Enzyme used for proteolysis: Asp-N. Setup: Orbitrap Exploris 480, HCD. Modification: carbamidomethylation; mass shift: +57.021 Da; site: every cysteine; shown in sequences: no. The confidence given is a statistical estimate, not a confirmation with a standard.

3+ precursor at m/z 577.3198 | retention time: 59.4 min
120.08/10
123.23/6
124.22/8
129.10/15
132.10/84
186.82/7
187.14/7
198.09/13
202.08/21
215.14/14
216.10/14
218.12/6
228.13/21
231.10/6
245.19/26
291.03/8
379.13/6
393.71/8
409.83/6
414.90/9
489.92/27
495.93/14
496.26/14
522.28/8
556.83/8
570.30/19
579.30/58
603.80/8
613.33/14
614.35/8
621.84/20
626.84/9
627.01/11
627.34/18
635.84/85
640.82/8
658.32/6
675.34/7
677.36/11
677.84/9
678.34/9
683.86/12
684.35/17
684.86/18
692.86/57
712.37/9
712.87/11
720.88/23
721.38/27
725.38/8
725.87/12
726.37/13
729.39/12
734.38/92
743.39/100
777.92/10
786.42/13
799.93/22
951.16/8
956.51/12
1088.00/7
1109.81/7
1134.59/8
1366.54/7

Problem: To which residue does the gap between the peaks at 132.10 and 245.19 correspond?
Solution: The interval measures 113.09 and matches leucine or isoleucine (L/I), residue mass 113.08.

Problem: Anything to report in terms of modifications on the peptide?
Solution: No, none to report.

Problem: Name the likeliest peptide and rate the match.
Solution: EEDRKKAVSNINTLL
Confidence: 0.99

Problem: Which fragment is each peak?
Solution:
| m/z | ion |
|---|---|
| 132.10 | y1 |
| 187.14 | int TL-CO |
| 198.09 | int NT-H2O |
| 202.08 | int SN |
| 215.14 | int TL |
| 216.10 | int NT |
| 228.13 | int NI |
| 231.10 | a2 |
| 245.19 | y2 |
| 393.71 | b6 2+ |
| 522.28 | b9 2+ |
| 570.30 | b10-H2O 2+ |
| 579.30 | b10 2+ |
| 626.84 | b11-H2O 2+ |
| 635.84 | b11 2+ |
| 658.32 | b5 |
| 683.86 | b12-H2O 2+ |
| 684.35 | b12-NH3 2+ |
| 684.86 | b12-NH3 2+ iso1 |
| 692.86 | b12 2+ |
| 734.38 | b13-H2O 2+ |
| 743.39 | b13 2+ |
| 799.93 | b14 2+ |
| 956.51 | b8 |

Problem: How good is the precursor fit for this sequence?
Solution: Error in ppm: +0.3 (calculated m/z 577.3196).

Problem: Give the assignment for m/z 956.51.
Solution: m/z 956.51: b8, the first 8 residues (EEDRKKAV), charge 1+.

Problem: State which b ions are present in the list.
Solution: b5, b6, b8, b9, b10, b11, b12, b13 and b14.